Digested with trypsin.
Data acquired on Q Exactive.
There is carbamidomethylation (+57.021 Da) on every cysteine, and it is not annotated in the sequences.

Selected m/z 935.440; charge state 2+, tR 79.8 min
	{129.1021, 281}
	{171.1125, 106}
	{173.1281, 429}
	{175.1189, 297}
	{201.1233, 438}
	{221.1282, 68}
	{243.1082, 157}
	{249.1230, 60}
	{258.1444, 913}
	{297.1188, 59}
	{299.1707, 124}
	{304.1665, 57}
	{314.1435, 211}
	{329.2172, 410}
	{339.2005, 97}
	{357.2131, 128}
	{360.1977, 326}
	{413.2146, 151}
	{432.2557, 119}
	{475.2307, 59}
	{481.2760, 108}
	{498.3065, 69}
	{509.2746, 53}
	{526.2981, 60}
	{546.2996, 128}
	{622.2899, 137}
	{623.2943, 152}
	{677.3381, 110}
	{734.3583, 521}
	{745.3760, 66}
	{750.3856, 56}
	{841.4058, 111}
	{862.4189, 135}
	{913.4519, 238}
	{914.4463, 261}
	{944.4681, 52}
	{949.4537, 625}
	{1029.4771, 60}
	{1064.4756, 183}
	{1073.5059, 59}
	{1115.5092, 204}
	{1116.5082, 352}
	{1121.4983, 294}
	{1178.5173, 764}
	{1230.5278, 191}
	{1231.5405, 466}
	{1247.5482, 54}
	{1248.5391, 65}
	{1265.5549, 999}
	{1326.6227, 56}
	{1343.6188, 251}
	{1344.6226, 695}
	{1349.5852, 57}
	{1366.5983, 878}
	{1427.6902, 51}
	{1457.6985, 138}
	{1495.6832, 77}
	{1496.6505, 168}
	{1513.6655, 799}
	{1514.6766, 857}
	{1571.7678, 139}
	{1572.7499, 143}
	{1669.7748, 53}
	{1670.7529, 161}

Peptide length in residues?
It has 19 residues.

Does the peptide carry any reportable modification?
Modifications to report: none.

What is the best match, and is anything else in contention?
SLGVFTSGGDSQGMNSAVR
ID confidence: high, 99%

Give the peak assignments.
1265.55 is y13; 258.14 is b3; 1366.60 is y14; 1514.68 is y15 13C; 1513.67 is y15; 1178.52 is y12; 949.45 is y9; 734.36 is y7; 201.12 is b2; 173.13 is a2; 329.22 is a4; 175.12 is y1; 1121.50 is y11; 1064.48 is y10; 1496.65 is y15-NH3; 862.42 is y8; 357.21 is b4; 546.30 is y5; 432.26 is y4; 677.34 is y6; 171.11 is int LG; 339.20 is b4-H2O; 221.13 is int FT-CO; 249.12 is int FT; 475.23 is y9++; 304.17 is int GVF; 1349.59 is y14-NH3; 1247.55 is y13-H2O

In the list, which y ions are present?
y1, y4, y5, y6, y7, y8, y9, y10, y11, y12, y13, y14 and y15.

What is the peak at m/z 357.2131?
m/z 357.2131 is identified as b4, representing the first 4 residues (SLGV), charge 1+.

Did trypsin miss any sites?
Missed cleavages: none.